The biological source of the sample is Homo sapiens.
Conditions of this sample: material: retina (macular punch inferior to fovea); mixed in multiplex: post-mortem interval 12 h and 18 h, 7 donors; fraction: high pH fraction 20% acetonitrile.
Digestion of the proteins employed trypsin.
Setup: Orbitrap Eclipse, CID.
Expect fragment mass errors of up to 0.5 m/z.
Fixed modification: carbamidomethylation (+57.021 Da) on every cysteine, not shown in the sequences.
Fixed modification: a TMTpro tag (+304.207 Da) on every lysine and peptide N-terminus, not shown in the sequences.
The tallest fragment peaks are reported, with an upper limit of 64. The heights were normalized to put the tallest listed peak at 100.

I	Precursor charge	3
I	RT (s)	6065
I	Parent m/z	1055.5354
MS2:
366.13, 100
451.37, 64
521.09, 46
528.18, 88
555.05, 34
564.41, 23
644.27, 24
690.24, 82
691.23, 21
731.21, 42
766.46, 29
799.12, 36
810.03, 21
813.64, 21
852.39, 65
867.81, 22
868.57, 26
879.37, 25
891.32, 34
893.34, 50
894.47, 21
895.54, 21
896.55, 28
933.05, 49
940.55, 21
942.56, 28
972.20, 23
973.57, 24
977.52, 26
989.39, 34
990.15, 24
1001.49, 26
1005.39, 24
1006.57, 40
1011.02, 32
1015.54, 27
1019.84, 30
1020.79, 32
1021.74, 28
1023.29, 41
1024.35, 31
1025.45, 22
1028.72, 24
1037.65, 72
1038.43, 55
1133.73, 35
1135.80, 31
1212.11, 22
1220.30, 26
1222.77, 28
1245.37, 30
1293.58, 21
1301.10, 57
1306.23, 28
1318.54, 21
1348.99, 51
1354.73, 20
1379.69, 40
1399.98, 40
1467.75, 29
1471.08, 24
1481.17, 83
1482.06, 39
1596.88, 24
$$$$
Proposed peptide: IFLDSEESELESSIQEEEDSLK, 90%
Modifications: only the fixed ones | Elemental formula: C124[13C]14H220N26[15N]4O53 | Theoretical neutral mass: 3163.5793 Da | Share of listed intensity explained: 17% | Cleavages seen: 9 of 21 | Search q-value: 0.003 | Source protein: Protein sel-1 homolog 1 (SEL1L, Q9UBV2) | Residues: 59-80 | Precursor neutral mass: 3163.584 Da | Termini: one end was not made by the enzyme
Fragment assignments: y1 451.37, b20++ or y20++ 1301.10, b15++ 1006.57, b11++ 799.12, b17++ 1135.80, b10 1467.75, y4 766.46, b14++ 942.56, b11 1596.88, y2 564.41, b9 1354.73